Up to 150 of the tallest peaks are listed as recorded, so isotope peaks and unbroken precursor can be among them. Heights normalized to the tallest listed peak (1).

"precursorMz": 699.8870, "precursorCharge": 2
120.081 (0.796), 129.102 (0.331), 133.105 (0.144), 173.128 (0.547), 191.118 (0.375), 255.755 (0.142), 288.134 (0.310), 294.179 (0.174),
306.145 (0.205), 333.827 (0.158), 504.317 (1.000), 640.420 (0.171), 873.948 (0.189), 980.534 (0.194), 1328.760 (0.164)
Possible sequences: {"AFSIETVFPIFK": "good"}
Mods: none
Formula: C70H103N13O17
Calculated mass: 1397.7595 Da
Matched intensity: 69%
Cleavages seen: 4 of 11
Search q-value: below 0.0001
Source protein: site-specific DNA-methyltransferase (adenine-specific) (NVIE_009150, A0A060HIJ7)
Residues: 40-51
Neutral mass: 1397.759 Da
Order not fixed by the main ion series: A1-S3, E5-F8, P9-I10, F11-K12
Marked peaks: [(504.317, "y4+"), (120.081, "imm. F"), (191.118, "a2+"), (129.102, "y1-H2O+"), (288.134, "b3-H2O+"), (306.145, "b3+"), (980.534, "y8+"), (294.179, "y2+")]

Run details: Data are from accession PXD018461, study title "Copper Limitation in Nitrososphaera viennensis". The sample was sourced from Nitrososphaera viennensis EN76. Sample conditions: strain: EN76; material: cells; treatment: copper limitation (TETA chelator); time: 13 days; extract: TRIzol protein extract. The digest was prepared with trypsin. MS/MS acquired on Q Exactive Plus. Charge deconvolution was applied to those fragments whose charge was readable.